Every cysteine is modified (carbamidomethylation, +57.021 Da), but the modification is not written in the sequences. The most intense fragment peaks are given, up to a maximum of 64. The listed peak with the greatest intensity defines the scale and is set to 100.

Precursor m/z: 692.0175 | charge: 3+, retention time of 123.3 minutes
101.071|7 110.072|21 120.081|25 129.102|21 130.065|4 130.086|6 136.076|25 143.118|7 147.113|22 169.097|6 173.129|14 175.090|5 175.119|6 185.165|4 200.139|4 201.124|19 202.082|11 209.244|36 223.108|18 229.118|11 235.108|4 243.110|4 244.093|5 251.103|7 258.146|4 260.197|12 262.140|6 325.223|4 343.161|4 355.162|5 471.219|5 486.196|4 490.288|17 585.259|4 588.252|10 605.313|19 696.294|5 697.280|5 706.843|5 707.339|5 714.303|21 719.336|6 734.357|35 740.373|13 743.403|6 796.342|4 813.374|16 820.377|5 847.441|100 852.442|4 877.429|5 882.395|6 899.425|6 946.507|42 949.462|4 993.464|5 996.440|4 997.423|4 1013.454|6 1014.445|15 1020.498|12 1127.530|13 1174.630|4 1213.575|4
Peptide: VENQENVSNLVIEDTELK isolated at M+1
Confidence: 0.90
Modifications: none; Elemental formula: C87H145N23O35; Intensity explained: 58%; Bonds covered: 13 of 17; Protein match: Adenylyl cyclase-associated protein 1 (CAP1, Q01518); Position in protein: 331-348; Taxon: Homo sapiens; Residues whose order the peaks leave open: V1-E2, E5-N6, S8-N9, T15-E16
Identified fragments: 101.07 Q immonium; 129.10 y1-H2O; 130.09 y1-NH3; 147.11 y1; 201.12 a2; 202.08 internal SN; 229.12 b2; 243.11 internal NQ; 244.09 internal EN; 260.20 y2; 343.16 b3; 471.22 b4; 486.20 internal NQEN; 490.29 y4; 605.31 y5; 696.29 b6-H2O; 697.28 b6-NH3; 714.30 b6; 734.36 y6; 796.34 b7-NH3; 813.37 b7; 847.44 y7; 882.40 b8-H2O; 946.51 y8; 996.44 b9-H2O; 997.42 b9-NH3; 1014.45 b9; 1127.53 b10

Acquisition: The analysed material came from Homo sapiens. The sample: material: stimulated saliva; extract: LysC and trypsin digest; method: nano-LC C18 reversed phase, Q Exactive HF, top12 DDA HCD. Digestion was done with trypsin. Fragmented by HCD.